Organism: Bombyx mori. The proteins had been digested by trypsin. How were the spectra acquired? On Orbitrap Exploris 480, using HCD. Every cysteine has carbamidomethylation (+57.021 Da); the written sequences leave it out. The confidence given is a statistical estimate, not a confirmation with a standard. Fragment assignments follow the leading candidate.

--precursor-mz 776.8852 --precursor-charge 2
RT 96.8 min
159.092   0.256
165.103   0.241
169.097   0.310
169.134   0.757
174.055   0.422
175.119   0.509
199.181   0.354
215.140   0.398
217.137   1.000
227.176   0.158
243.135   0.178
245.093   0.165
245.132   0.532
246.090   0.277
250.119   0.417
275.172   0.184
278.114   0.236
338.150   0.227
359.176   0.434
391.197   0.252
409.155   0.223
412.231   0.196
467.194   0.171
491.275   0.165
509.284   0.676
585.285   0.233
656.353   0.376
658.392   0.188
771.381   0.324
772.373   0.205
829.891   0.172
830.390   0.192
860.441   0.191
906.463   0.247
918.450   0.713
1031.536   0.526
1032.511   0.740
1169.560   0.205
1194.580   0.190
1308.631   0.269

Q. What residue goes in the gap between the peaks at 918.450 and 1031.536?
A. For a gap of 113.086, the match is leucine or isoleucine (L/I), with residue mass 113.084.

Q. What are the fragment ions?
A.
217.137: a2
918.450: y8
509.284: y5
245.132: b2
1031.536: y9
359.176: b3
250.119: int(NY-CO)
656.353: y6
771.381: y7
246.090: int(MN)
1308.631: y11
391.197: int(NYL)
278.114: int(NY)
409.155: int(MNY)
412.231: y4
275.172: y3

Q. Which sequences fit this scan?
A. IMNYLFDFPHGAK
ID confidence: 0.99

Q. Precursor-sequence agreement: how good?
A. Since the calculated m/z is 776.8845, the error works out to +0.9 ppm.

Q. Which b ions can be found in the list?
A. b2 and b3.

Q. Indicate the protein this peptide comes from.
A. Cytosolic purine 5'-nucleotidase (A0A8R1WL78), residues 316 to 328; number of other genes with the same peptide: 4.

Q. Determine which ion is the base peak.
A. m/z 217.137 represents a2, namely the first 2 residues (IM), charge 1+, minus CO.